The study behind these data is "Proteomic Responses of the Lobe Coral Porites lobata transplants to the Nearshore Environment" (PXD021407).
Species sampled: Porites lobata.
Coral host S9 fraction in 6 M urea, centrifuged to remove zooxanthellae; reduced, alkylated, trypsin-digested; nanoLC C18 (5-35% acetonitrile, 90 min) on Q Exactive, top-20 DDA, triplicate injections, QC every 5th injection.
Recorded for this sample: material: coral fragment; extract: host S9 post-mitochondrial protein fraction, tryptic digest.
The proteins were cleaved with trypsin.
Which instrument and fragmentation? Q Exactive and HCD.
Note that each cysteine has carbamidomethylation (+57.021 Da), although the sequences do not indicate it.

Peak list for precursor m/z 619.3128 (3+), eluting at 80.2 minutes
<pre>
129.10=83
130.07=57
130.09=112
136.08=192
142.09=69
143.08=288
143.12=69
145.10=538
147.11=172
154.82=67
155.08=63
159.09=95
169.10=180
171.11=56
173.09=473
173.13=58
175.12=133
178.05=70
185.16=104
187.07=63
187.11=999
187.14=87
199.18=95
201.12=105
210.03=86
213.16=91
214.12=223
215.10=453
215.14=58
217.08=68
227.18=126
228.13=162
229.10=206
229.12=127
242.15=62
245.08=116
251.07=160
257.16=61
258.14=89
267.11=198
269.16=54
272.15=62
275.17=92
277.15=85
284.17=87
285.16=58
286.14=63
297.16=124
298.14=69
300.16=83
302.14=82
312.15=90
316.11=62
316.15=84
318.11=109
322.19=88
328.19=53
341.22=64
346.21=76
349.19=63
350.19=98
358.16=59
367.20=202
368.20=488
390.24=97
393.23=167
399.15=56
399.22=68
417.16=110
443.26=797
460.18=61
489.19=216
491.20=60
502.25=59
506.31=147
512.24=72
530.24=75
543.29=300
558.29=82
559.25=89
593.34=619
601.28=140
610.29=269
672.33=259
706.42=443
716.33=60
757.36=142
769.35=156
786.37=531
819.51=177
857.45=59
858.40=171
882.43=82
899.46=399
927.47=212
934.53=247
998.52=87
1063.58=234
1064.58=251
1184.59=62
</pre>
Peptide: AAAMDVLDAVLNNDPAQK (99%)
Modifications: none
Precursor mass error: +1.1 ppm
Cleavages seen: 14 of 17
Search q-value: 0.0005
Protein match: methylmalonyl-CoA mutase (PLOB_00033952, A0ABN8P0G2)
Residues: 725-742
Taxon: Porites lobata
Termini: one end was not made by the enzyme
Identified fragments:
147.11,y(1)
275.17,y(2)
346.21,y(3)
443.26,y(4)
558.29,y(5)
786.37,y(7)
899.46,y(8)
998.52,y(9)
143.08,b(2)
214.12,b(3)
460.18,b(5)
559.25,b(6)
672.33,b(7)
858.40,b(9)
1184.59,b(12)
129.10,y(1)-18
130.09,y(1)-17
257.16,y(2)-18
258.14,y(2)-17
882.43,y(8)-17
769.35,b(8)-18
286.14,int(DAV)
297.16,int(PAQ)
300.16,int(LDA)
318.11,int(AMD)
328.19,int(DVL)
399.22,int(VLDA)